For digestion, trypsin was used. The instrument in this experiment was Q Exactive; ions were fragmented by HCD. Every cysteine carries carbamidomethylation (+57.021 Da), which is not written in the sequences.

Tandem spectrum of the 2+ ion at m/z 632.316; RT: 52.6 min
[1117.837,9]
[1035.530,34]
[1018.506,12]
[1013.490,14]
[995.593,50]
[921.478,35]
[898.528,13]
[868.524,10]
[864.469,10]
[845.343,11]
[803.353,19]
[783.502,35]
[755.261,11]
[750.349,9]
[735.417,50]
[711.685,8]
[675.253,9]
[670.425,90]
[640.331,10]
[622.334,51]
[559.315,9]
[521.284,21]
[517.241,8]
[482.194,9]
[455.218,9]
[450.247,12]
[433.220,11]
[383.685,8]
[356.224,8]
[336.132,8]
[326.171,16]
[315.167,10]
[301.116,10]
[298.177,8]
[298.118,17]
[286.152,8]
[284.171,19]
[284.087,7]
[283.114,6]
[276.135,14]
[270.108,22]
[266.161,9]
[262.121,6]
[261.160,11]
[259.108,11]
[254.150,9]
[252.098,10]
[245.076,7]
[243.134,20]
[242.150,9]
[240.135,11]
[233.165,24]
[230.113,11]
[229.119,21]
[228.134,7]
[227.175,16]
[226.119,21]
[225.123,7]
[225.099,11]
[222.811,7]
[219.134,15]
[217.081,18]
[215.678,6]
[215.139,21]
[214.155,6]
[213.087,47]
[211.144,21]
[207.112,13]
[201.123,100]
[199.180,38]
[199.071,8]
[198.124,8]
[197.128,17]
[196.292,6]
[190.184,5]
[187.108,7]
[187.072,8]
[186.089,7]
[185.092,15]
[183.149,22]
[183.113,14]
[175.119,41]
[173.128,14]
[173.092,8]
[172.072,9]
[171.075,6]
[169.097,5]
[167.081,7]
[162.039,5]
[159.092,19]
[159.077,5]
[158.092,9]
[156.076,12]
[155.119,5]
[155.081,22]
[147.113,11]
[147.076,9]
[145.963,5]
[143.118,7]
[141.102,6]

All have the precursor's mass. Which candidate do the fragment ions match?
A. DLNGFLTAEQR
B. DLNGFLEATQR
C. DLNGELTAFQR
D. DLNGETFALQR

C, sequence DLNGELTAFQR. For the b and y ions, the match counts are 5 for A, 5 for B, 9 for C and 6 for D.

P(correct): 0.90
Peaks accounted for: y1 at 175.119 | y3 at 450.247 | y4 at 521.284 | y5 at 622.334 | y6 at 735.417 | y7 at 864.469 | y8 at 921.478 | y9 at 1035.530 | b2 at 229.119 | y1-17 at 158.092 | y2-17 at 286.152 | y3-17 at 433.220 | y9-17 at 1018.506 | a2 at 201.123 | a3 at 315.167 | internal NGE at 301.116